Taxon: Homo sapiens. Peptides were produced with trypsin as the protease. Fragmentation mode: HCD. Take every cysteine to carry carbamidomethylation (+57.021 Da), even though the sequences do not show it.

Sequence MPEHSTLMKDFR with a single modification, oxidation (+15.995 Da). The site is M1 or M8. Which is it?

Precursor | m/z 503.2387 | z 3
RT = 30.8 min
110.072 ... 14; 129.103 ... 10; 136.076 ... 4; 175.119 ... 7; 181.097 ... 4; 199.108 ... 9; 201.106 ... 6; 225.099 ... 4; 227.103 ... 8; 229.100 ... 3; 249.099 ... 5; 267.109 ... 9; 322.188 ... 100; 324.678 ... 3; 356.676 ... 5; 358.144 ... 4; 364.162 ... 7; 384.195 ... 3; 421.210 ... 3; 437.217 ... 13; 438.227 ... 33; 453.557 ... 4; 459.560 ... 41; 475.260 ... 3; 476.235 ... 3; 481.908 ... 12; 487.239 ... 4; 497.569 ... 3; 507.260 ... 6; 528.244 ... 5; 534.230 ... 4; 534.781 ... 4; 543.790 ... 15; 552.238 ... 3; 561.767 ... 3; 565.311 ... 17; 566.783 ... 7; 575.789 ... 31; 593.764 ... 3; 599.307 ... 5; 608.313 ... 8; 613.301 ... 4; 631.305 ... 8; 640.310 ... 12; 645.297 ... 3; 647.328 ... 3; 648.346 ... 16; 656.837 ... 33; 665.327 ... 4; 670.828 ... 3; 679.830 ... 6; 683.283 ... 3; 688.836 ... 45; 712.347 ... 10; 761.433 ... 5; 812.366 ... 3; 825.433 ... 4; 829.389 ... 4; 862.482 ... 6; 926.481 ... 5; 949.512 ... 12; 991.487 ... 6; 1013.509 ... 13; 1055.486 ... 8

M8 is the modified position, so the peptide reads MPEHSTLM[Oxidation]KDFR. It is M8, and not M1, that fits y9++ at 575.789, y11++ at 688.836 and y8+ at 1013.509.

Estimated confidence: 99%
Assigned peaks: y1+ +R at 175.119, y2+ +F at 322.188, y3+ +D at 437.217, y4+ +K at 565.311, y5+ +M[Oxidation] at 712.347, y5++ at 356.676, y6+ +L at 825.433, y7+ +T at 926.481, y8+ +S at 1013.509, y8++ at 507.260, y9++ +H at 575.789, y9+++ at 384.195, y10++ +E at 640.310, y11++ +P at 688.836, y11+++ at 459.560, b2+ +MP at 229.100, b3+ +E at 358.144, b6+ +HST at 683.283, b10++ at 593.764, y5-CH4SO+ at 648.346, y5-CH4SO++ at 324.678, y6-CH4SO+ at 761.433, y7-CH4SO+ at 862.482, y8-CH4SO+ at 949.512, y8-CH4SO++ at 475.260, y9-CH4SO++ at 543.790, y9-H2O++ at 566.783, y10-CH4SO++ at 608.313, y10-H2O++ at 631.305, y11-CH4SO++ at 656.837, y11-H2O++ at 679.830, a2+ at 201.106, precursor-CH4SO+++ at 481.908, precursor-NH3+++ at 497.569, int(PE-CO) at 199.108, int(HS) at 225.099, int(PE) at 227.103, int(EH-H2O) at 249.099, int(EH) at 267.109, int(PEH) at 364.162, int(PEHST) at 552.238, int(PEHSTL) at 665.327, immonium H at 110.072